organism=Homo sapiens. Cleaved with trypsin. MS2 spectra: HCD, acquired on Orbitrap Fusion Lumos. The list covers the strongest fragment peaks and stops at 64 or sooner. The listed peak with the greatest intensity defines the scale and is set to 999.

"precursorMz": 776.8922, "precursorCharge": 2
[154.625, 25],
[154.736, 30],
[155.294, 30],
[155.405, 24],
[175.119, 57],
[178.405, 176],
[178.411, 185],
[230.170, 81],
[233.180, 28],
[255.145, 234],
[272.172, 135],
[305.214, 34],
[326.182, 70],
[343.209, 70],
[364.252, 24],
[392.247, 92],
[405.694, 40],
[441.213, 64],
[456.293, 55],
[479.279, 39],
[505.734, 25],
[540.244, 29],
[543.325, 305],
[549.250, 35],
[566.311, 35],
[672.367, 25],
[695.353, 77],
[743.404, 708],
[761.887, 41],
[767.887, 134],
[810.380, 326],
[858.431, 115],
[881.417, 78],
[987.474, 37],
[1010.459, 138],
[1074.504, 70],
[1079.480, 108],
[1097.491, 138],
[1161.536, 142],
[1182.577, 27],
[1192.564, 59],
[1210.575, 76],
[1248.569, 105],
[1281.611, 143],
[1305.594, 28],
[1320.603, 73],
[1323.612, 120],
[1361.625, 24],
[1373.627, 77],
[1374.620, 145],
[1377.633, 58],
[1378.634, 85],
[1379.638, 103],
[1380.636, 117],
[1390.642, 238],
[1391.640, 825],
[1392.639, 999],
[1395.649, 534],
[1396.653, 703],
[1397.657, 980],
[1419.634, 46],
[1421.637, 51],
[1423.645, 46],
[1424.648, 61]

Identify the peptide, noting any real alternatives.
(+304.21)-SSSEDAESLAPR (very high)

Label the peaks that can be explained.
y1 = 175.119, y2-NH3 = 255.145, y2 = 272.172, intact tag = 305.214, y3-NH3 = 326.182, y3 = 343.209, a1 = 364.252, b1 = 392.247, y4 = 456.293, b2 = 479.279, y5 = 543.325, b3 = 566.311, y6 = 672.367, b4 = 695.353, y7 = 743.404, parent-H2O 2+ = 767.887, b5 = 810.380, y8 = 858.431, b6 = 881.417, y9 = 987.474, b7 = 1010.459, y10 = 1074.504, b8-H2O = 1079.480, b8 = 1097.491, y11 = 1161.536, a9 = 1182.577, b9-H2O = 1192.564, b9 = 1210.575, b10 = 1281.611

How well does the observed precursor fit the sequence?
The mass error is -0.2 ppm, as the calculated m/z is 776.8923.